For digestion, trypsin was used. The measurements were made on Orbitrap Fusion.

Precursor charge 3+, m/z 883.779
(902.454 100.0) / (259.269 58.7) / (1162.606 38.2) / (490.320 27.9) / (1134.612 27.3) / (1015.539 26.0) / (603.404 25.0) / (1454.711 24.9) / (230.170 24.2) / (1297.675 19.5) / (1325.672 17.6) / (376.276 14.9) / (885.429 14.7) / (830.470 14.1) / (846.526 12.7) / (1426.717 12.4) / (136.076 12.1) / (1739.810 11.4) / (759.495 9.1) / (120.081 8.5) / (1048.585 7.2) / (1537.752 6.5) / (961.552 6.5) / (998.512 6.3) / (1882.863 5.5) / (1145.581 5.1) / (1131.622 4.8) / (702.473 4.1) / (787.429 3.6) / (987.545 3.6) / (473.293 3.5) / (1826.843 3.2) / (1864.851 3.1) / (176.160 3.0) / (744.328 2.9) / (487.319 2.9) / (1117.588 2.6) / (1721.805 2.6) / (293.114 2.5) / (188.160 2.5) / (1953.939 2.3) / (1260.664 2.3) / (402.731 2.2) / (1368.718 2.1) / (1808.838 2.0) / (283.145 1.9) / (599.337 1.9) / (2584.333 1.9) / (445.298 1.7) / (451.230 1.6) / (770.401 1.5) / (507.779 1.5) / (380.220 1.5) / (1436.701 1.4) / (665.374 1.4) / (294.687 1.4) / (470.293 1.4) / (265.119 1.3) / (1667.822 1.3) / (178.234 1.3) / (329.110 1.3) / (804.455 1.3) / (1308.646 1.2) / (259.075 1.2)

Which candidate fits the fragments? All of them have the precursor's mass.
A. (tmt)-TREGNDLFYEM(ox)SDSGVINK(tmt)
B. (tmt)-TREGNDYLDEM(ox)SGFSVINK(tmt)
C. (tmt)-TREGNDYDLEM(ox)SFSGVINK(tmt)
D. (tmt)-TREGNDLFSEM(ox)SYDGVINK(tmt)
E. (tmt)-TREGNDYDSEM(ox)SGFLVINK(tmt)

Final answer: A, (tmt)-TREGNDLFYEM(ox)SDSGVINK(tmt). For the b and y ions, the match counts are 15 for A, 7 for B, 9 for C, 10 for D and 7 for E.

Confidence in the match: firm
Fragment annotation:
m/z 120.081: imm. F
m/z 136.076: imm. Y
m/z 230.170: cleaved tag
m/z 265.119: internal YE-CO
m/z 293.114: internal YE
m/z 376.276: y1
m/z 470.293: b2-NH3
m/z 473.293: y2-NH3
m/z 487.319: b2
m/z 490.320: y2
m/z 599.337: b3-NH3
m/z 603.404: y3
m/z 702.473: y4
m/z 759.495: y5
m/z 770.401: b5-NH3
m/z 787.429: b5
m/z 846.526: y6
m/z 885.429: b6-NH3
m/z 902.454: b6
m/z 961.552: y7
m/z 987.545: a7
m/z 998.512: b7-NH3
m/z 1015.539: b7
m/z 1048.585: y8
m/z 1131.622: y9-CH4SO
m/z 1134.612: a8
m/z 1145.581: b8-NH3
m/z 1162.606: b8
m/z 1260.664: y10-CH4SO
m/z 1297.675: a9
m/z 1308.646: b9-NH3
m/z 1325.672: b9
m/z 1426.717: a10
m/z 1436.701: b10-H2O
m/z 1454.711: b10
m/z 1537.752: b11-CH4SO
m/z 1739.810: b13-CH4SO
m/z 1826.843: b14-CH4SO